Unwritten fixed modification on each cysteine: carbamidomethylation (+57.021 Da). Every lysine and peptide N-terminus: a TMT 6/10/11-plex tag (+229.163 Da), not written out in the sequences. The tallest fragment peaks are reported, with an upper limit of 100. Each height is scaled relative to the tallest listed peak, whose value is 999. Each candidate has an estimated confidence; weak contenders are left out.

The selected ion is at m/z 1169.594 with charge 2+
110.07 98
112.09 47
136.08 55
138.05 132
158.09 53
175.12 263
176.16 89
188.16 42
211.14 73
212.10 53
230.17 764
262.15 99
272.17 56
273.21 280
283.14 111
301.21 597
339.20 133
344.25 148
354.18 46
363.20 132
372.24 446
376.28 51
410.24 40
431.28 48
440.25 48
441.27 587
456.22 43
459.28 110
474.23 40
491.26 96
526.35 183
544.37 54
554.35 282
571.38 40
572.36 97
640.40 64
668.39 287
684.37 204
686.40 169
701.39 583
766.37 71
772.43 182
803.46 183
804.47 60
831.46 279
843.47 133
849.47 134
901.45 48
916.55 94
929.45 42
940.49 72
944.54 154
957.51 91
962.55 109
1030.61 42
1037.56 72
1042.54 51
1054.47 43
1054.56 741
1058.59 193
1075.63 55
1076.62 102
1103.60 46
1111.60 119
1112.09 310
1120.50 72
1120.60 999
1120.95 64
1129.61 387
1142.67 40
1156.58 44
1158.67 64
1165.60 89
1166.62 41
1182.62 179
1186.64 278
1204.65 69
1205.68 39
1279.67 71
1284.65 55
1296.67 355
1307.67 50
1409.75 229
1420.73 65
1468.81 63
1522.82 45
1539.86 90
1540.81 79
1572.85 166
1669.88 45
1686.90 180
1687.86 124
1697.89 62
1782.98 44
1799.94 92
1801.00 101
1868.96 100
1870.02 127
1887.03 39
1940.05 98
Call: AAS(ph)LNYLNQPNAAPLQTSR
Probability correct: 99%
Modified residues: phosphorylation on S3; Chemical formula: C95[13C]4H162N28[15N]O34P; Monoisotopic mass: 2337.1681 Da; Share of listed intensity explained: 65%; Protein match: Kinesin light chain 4 (Klc4, Q5PQM2); Species: Rattus norvegicus; Neutral mass: 2337.173 Da; Order taken from the database: L4-N5, P14-L15
Annotated peaks:
m/z 175.12: y1 +R
m/z 262.15: y2 +S
m/z 363.20: y3 +T
m/z 491.26: y4 +Q
m/z 701.39: y6 +PL
m/z 772.43: y7 +A
m/z 843.47: y8 +A
m/z 957.51: y9 +N
m/z 1054.56: y10 +P
m/z 1182.62: y11 +Q
m/z 1296.67: y12 +N
m/z 1409.75: y13 +L
m/z 1799.94: y16 +LNY
m/z 301.21: b1 +A
m/z 372.24: b2 +A
m/z 766.37: b5 +S(ph)LN
m/z 158.09: y1-NH3
m/z 474.23: y4-NH3
m/z 684.37: y6-NH3
m/z 940.49: y9-NH3
m/z 1165.60: y11-NH3
m/z 1868.96: y17-H3PO4
m/z 441.27: b3-H3PO4
m/z 554.35: b4-H3PO4
m/z 668.39: b5-H3PO4
m/z 831.46: b6-H3PO4
m/z 944.54: b7-H3PO4
m/z 1058.59: b8-H3PO4
m/z 1186.64: b9-H3PO4
m/z 273.21: a1
m/z 344.25: a2
m/z 1120.60: parent-H3PO4 2+
m/z 211.14: PL internal
m/z 212.10: PN internal
m/z 283.14: PNA internal
m/z 339.20: PLQ internal
m/z 354.18: PNAA internal
m/z 410.24: APLQ internal
m/z 112.09: immonium R-NH3
m/z 136.08: immonium Y
m/z 230.17: cleaved tag

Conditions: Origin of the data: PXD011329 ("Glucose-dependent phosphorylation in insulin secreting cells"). This one is from Rattus norvegicus. Sample conditions: strain: INS-1E; material: cell lysate; medium: Krebs-Ringer bicarbonate HEPES buffer; extract: TiO2 phosphopeptide-enriched; multiplexed conditions: high glucose 16.7 mM and low glucose 2.5 mM at 5, 30 and 60 min. The peptides result from digestion with trypsin. The mass spectrometer was LTQ Orbitrap Elite.